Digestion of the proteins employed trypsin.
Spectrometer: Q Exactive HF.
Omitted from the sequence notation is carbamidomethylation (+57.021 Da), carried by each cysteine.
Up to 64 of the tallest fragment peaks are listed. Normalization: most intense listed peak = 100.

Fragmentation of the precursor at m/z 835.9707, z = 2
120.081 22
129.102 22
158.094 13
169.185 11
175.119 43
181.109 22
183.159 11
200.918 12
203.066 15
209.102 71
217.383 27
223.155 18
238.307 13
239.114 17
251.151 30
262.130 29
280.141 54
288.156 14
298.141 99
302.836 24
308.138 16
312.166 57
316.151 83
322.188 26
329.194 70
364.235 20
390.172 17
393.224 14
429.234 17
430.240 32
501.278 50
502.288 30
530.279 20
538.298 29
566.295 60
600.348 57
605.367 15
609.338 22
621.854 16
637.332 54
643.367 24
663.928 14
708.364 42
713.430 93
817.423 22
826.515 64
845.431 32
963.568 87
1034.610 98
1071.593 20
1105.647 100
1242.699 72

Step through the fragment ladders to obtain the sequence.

A precursor at m/z 835.9707 with charge 2+ means a neutral mass of 1669.927 Da.

y series, read from the C-terminus, beginning at water plus a proton (19.018):
y1 175.119: +156.101 = R
y3 329.194: +154.075 = maybe G + P; order not shown
y4 430.240: +101.046 = T
y5 501.278: +71.038 = A
y6 600.348: +99.070 = V
y7 713.430: +113.082 = L/I
y8 826.515: +113.085 = L/I
y9 963.568: +137.053 = H
y10 1034.610: +71.042 = A
y11 1105.647: +71.037 = A
y12 1242.699: +137.052 = H
Delta mass, final y ion to intact peptide (MH+): 428.24 = a stretch of undetermined residues

b series (read from the N-terminus; start 1.007, a proton):
b2 203.066: +202.059 = maybe A + M, or D + S; order not shown
b3 316.151: +113.085 = L/I
b4 429.234: +113.083 = L/I
b5 566.295: +137.061 = H
b6 637.332: +71.037 = A
b7 708.364: +71.032 = A
b8 845.431: +137.067 = H
b10 1071.593: +226.162 = tentatively L/I + L/I

Together the steps give <gap 202.059>LLHAAHLLVAT<gap 154.075>R, with each open stretch written as its mass. Any L could be I.

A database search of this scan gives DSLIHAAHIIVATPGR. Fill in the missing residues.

DS accounts for the 202.059 gap (calc. 202.059).
PG accounts for the 154.075 gap (calc. 154.074).
Its calculated mass is 1669.926 Da, and the precursor gives 1669.927.

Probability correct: 99%
Assignments: 158.09 is y(1)-NH3; 175.12 is y(1); 181.11 is int(HA-CO); 203.07 is b(2); 209.10 is int(HA); 223.16 is int(IH-CO); 251.15 is int(IH); 280.14 is int(HAA); 288.16 is a(3); 298.14 is b(3)-H2O; 312.17 is y(3)-NH3; 316.15 is b(3); 322.19 is int(IHA); 329.19 is y(3); 364.24 is int(LIH); 393.22 is int(IHAA); 429.23 is b(4); 430.24 is y(4); 501.28 is y(5); 538.30 is a(5); 566.30 is b(5); 600.35 is y(6); 609.34 is a(6); 621.85 is y(12)^2; 637.33 is b(6); 708.36 is b(7); 713.43 is y(7); 826.52 is y(8); 845.43 is b(8); 963.57 is y(9); 1034.61 is y(10); 1071.59 is b(10); 1105.65 is y(11); 1242.70 is y(12)